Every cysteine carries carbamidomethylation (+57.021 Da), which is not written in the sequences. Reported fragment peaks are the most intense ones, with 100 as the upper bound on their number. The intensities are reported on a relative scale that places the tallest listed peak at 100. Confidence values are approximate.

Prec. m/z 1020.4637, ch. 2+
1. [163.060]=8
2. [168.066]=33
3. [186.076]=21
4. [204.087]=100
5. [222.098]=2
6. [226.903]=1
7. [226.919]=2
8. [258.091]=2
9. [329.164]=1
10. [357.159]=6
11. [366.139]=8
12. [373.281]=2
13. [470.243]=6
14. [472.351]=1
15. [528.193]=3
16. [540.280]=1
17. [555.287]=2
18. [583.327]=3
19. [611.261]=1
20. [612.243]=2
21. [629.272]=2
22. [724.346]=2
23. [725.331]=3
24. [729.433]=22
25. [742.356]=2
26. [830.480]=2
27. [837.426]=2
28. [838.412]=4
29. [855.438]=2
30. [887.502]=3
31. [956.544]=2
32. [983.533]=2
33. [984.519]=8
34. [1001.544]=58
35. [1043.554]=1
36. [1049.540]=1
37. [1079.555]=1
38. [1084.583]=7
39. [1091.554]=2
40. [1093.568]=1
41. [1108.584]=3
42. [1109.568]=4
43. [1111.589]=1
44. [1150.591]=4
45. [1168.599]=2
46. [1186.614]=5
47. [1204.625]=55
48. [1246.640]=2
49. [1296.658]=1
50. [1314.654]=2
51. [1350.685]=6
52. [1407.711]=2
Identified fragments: 204.09 = HexNAc, 1001.54 = Y0, 1204.63 = Y1, 168.07 = HexNAc-2H2O, 729.43 = y6, 186.08 = HexNAc-H2O, 366.14 = HexHexNAc, 470.24 = PCVL internal, 357.16 = PCV internal, 1350.69 = Y1+Fuc, 838.41 = b8-NH3, 528.19 = Hex2HexNAc, 887.50 = y8, 583.33 = PCVLL internal, 725.33 = b7-NH3, 855.44 = b8, 373.28 = y3, 742.36 = b7, 258.09 = PC internal, 724.35 = b7-H2O, 837.43 = b8-H2O, 629.27 = b6, 612.24 = b6-NH3, 1407.71 = Y2, 830.48 = y7, 611.26 = b6-H2O, 472.35 = y4
Peptide call: N(HexNAc2Hex3Fuc1)GTPCVLLK, good, 90%
Modifications: an N-glycan of composition HexNAc2Hex3Fuc1 on N1
Formula: C83H142N14O42S
Mass error: +0.1 ppm
Bonds covered: 7 of 8
Source protein: Na+/K+ ATPase beta subunit (A4LAB0)
Position in protein: 177-185
Neutral mass: 2038.913 Da
Residues whose order the peaks leave open: P4-C5

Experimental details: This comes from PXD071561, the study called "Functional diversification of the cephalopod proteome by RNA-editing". Sample species: Doryteuthis pealeii. The study examines how extensive ADAR-mediated RNA editing in the squid Doryteuthis pealeii diversifies its proteome. Recoded peptides were measured by quantitative proteomics, together with acetylation, ADP-ribosylation and ubiquitin enrichments and matching abundance runs, to assess effects on protein stability, localization, modifications and activity. Peptides were produced with trypsin as the protease. Instrument: Orbitrap Exploris 480 (fragmentation by HCD).